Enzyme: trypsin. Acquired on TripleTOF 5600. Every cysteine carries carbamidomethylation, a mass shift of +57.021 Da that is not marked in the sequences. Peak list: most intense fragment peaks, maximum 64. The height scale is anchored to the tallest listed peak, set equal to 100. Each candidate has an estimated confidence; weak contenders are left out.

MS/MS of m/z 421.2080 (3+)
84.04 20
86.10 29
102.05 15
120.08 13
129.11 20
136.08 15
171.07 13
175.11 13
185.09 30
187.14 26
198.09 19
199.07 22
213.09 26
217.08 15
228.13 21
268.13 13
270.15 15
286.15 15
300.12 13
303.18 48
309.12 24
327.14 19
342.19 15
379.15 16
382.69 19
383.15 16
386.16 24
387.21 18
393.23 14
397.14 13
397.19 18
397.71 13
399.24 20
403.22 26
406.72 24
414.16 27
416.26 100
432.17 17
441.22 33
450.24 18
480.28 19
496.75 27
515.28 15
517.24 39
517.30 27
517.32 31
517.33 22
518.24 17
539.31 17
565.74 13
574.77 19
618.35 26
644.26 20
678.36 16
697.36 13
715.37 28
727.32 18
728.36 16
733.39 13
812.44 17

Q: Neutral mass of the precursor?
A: From (m/z − 1.00728) × 3 we get 1260.602 Da.

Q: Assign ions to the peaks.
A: 303.18: y2; 416.26: y3; 517.32: y4; 618.35: y5; 733.39: y6; 217.08: b2; 432.17: b4; 644.26: b6; 286.15: y2-17; 399.24: y3-17; 715.37: y6-18; 406.72: y7-18(2+); 450.24: y8-18(2+); 199.07: b2-18; 327.14: b3-18; 414.16: b4-18; 84.04: E-18 immonium; 86.10: L/I immonium

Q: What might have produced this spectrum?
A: {"ESQSPDTTIQR": "99%"}

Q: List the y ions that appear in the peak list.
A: y2, y3, y4, y5 and y6.

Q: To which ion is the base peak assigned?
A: What appears at m/z 416.26 is y3, namely the last 3 residues (IQR), charge 1+.